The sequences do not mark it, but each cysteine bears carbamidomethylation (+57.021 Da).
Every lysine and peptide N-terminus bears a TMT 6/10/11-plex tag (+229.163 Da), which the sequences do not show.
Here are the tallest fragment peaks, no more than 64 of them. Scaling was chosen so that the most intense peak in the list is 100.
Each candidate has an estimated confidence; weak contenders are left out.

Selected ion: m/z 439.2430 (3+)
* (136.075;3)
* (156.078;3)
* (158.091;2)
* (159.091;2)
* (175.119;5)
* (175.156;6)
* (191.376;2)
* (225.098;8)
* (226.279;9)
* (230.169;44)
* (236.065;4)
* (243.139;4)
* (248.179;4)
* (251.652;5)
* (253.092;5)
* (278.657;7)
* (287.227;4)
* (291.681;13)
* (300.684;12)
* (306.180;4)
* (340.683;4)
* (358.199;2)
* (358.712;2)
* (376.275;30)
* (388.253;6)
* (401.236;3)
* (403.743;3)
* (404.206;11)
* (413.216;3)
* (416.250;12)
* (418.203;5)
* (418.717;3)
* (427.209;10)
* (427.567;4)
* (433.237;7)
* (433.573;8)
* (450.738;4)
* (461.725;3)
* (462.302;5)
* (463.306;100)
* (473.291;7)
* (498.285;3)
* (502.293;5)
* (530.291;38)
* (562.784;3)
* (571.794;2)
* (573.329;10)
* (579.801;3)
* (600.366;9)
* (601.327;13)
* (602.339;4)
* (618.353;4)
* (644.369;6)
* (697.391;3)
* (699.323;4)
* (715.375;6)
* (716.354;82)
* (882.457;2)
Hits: {"WNADHSK": "near certain"}
Molecular formula: C53[13C]8H92N14[15N]2O16
Theoretical neutral mass: 1314.7086 Da
Error: -1.1 ppm
Share of listed intensity explained: 76%
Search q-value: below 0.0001
Source protein: Golgin subfamily A member 5 (GOLGA5, Q8TBA6)
Residues whose order the peaks leave open: none
Identified fragments: y1 at 376.275, y2 at 463.306, y3 at 600.366, y3^2 at 300.684, y4^2 at 358.199, y6^2 at 450.738, b1 at 416.250, b2 at 530.291, b3 at 601.327, b4 at 716.354, b5^2 at 427.209, y3-18^2 at 291.681, y6-18 at 882.457, b4-17 at 699.323, b5-18^2 at 418.203, b6-18^2 at 461.725, a1 at 388.253, a2 at 502.293, a3 at 573.329, prec-18^3 at 433.237, int HS at 225.098, int DH at 253.092, imm. W at 159.091, whole tag at 230.169, prec-18^3 iso1 at 433.573

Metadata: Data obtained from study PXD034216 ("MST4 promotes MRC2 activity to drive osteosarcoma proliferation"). Species of origin: Homo sapiens. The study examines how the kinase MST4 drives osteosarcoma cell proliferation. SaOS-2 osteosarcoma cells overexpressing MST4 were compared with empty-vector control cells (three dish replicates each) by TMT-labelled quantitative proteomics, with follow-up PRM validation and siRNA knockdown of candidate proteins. The sample: strain: SaOS-2; material: osteosarcoma cells; tmt mix: MST4 overexpression and empty vector control, three replicates each. Protease for the digest: trypsin. The fragmentation method was HCD, and the measurements were made on Orbitrap Fusion.